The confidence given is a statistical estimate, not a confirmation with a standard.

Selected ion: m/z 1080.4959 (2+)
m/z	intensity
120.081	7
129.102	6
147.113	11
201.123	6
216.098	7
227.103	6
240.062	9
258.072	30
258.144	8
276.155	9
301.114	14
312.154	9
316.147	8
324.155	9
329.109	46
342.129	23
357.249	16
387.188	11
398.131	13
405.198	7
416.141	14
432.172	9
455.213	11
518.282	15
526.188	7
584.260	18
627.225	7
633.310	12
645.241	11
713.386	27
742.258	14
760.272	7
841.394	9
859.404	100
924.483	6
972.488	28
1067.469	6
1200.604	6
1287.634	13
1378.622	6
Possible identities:
1) (+27.99)-DNASQTDLSDILPEDLEEK [0.90]
Formula: C89H142N22O40
Error: +0.9 ppm
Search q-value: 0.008
Residues the ladder does not order: D1-N2, Q5-D7, D10-I11, P13-E14
Explained peaks: 859.404 (y7); 329.109 (b3); 258.072 (b2); 972.488 (y8); 342.129 (internal-PED); 584.260 (internal-PEDLE); 518.282 (y4); 416.141 (b4); 301.114 (a3); 742.258 (b7-H2O); 1287.634 (y11); 398.131 (b4-H2O); 633.310 (y5); 147.113 (y1); 455.213 (internal-LPED); 387.188 (y3-H2O); 432.172 (internal-SQTD); 841.394 (y7-H2O); 276.155 (y2); 240.062 (b2-H2O); 258.144 (y2-H2O); 216.098 (internal-SQ); 405.198 (y3); 760.272 (b7); 526.188 (b5-H2O); 1200.604 (y10); 201.123 (internal-LS); 129.102 (y1-H2O); 227.103 (internal-PE)

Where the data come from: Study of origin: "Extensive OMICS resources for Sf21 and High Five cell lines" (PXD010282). Species in the dataset: Spodoptera frugiperda and Trichoplusia ni. The sample: strain: Sf21; material: cells; extract: tryptic peptides, high pH reversed-phase prefractionated; method: MaxQuant Andromeda peak list, HCD FTMS. Digestion was done with trypsin. Fragment m/z values are singly charged equivalents where a charge could be assigned, and as recorded otherwise.